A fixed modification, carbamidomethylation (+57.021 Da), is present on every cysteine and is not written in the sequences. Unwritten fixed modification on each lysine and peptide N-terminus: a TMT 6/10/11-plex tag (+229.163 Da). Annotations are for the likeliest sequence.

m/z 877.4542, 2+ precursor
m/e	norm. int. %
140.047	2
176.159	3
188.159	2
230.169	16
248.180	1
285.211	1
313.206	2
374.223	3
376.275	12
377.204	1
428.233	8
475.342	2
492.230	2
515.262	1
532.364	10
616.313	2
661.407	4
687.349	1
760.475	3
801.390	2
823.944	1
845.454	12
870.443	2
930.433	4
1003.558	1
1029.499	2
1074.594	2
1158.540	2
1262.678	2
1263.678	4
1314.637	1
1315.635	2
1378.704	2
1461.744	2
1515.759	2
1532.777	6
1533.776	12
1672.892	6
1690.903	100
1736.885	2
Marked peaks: 376.275: y1, 475.342: y2, 532.364: y3, 661.407: y4, 760.475: y5, 1003.558: y7, 1074.594: y8, 1262.678: y10, 377.204: b1, 492.230: b2, 428.233: b2-CH4SO, 515.262: b3-CH4SO, 616.313: b4-CH4SO, 687.349: b5-CH4SO, 801.390: b6-CH4SO, 930.433: b7-CH4SO, 1029.499: b8-CH4SO, 1158.540: b9-CH4SO, 1314.637: b11-CH4SO, 845.454: parent-CH4SO++, 230.169: tag ion
Suggested sequence: M(ox)DSTANEVEGVK, probability 99%
Calculated monoisotopic mass: 1752.8970 Da
Precursor mass error: -1.8 ppm
Intensity explained: 37%
Bond coverage: 9 of 11
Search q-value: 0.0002
Protein: Protein disulfide-isomerase (NEMVEDRAFT_v1g118540, A7SHH5)
Protein positions: 422-433
Organism: Nematostella vectensis
Observed mass: 1752.894 Da
Order not shown by the fragments: S3-T4, N6-E7

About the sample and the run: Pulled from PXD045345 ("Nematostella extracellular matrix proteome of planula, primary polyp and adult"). Species: Nematostella vectensis. Recorded for this sample: material: decellularized mesoglea (extracellular matrix). Digest: trypsin. Instrument: Q Exactive.